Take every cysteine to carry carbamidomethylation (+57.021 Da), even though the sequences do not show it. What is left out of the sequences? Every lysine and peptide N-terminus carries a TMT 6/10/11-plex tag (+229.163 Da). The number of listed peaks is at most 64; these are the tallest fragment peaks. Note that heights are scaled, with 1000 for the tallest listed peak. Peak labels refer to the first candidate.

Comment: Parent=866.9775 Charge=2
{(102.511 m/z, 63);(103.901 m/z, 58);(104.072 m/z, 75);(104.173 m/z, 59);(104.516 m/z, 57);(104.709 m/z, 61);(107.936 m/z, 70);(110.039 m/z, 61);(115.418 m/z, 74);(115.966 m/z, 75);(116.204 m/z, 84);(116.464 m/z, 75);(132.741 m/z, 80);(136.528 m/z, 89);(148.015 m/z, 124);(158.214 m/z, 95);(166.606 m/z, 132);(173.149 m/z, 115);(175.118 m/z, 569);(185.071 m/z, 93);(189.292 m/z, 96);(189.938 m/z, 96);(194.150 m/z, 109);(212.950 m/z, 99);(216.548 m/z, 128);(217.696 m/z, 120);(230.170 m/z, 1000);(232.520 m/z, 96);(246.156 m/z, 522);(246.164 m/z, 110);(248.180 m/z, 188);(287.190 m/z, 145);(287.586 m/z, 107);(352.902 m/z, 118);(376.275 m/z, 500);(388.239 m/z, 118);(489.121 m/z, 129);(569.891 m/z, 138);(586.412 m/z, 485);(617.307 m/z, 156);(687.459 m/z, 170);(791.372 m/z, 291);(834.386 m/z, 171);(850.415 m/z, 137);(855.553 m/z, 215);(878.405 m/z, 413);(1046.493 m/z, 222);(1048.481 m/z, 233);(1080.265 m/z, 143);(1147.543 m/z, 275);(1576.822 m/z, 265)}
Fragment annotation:
ion	m/z
y1 +K	376.28
y3 +PI	586.41
y4 +T	687.46
y6 +PA	855.55
b1 +G	287.19
b4 +ESN	617.31
b6 +SS	791.37
b7 +S	878.41
b9 +PA	1046.49
b10 +T	1147.54
a2	388.24
a7	850.42
tag ion	230.17
Proposed peptide: GESNSSSPATPIK
P(correct): 0.99
Formula: C68[13C]8H127N17[15N]2O26
Theoretical neutral mass: 1731.9409 Da
Bond coverage: 7 of 12
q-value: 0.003
From protein: Golgin subfamily A member 3 (Golga3, P55937)
Position in protein: 1382-1394
Species: Mus musculus
Precursor neutral mass: 1731.940 Da
Stretches of unproven order: E2-N4, P8-A9, P11-I12

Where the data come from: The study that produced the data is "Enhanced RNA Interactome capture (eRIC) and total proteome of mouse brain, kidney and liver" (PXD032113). Organism of origin: Mus musculus. Ex vivo enhanced RNA interactome capture (eRIC) was used to define the RNA-bound proteomes of mouse brain, kidney and liver, comparing UV-crosslinked organ cryosections with non-crosslinked controls and with the total proteome input. Sample conditions: strain: C57BL/6J; genotype: wild type. Proteins were subjected to digestion with trypsin. The mass spectrometer used for acquisition was Orbitrap Fusion Lumos.